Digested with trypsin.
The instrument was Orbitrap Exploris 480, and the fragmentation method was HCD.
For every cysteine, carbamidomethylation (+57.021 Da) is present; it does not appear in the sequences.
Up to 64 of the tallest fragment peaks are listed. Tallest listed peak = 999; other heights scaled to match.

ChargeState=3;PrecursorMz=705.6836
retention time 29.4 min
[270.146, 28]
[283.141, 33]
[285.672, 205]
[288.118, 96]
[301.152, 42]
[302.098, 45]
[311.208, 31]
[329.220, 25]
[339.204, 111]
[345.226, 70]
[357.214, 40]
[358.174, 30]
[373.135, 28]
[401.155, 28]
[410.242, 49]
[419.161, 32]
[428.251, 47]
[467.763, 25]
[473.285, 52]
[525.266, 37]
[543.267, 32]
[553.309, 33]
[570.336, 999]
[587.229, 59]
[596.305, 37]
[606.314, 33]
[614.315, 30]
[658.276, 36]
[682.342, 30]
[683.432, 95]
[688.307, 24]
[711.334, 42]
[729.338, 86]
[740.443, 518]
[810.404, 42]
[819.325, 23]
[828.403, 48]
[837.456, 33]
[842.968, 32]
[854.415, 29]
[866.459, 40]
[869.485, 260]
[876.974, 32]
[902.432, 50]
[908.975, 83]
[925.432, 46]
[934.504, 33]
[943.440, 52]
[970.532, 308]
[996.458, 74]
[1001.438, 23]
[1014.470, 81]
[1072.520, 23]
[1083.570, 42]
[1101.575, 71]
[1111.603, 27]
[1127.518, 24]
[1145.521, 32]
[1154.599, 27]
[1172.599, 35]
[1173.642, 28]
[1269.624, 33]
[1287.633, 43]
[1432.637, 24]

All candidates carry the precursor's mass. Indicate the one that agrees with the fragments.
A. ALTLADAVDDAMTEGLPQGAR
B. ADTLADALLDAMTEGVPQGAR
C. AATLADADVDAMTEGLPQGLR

AATLADADVDAMTEGLPQGLR, listed as C.

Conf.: firm, 99%
Annotated peaks: 283.141 -> PQG internal | 285.672 -> y5^2 | 288.118 -> TEG internal | 302.098 -> DAD internal | 329.220 -> a4 | 339.204 -> b4-H2O | 345.226 -> y3 | 357.214 -> b4 | 373.135 -> ADAD internal | 410.242 -> b5-H2O | 419.161 -> DAMT internal | 428.251 -> b5 | 473.285 -> y4 | 525.266 -> b6-H2O | 553.309 -> y5-NH3 | 570.336 -> y5 | 596.305 -> b7-H2O | 614.315 -> b7 | 711.334 -> b8-H2O | 729.338 -> b8 | 740.443 -> y7 | 810.404 -> b9-H2O | 828.403 -> b9 | 869.485 -> y8 | 925.432 -> b10-H2O | 943.440 -> b10 | 970.532 -> y9 | 996.458 -> b11-H2O | 1014.470 -> b11 | 1083.570 -> y10-H2O | 1101.575 -> y10 | 1127.518 -> b12-H2O | 1145.521 -> b12 | 1154.599 -> y11-H2O | 1172.599 -> y11 | 1269.624 -> y12-H2O | 1287.633 -> y12 | 1432.637 -> b15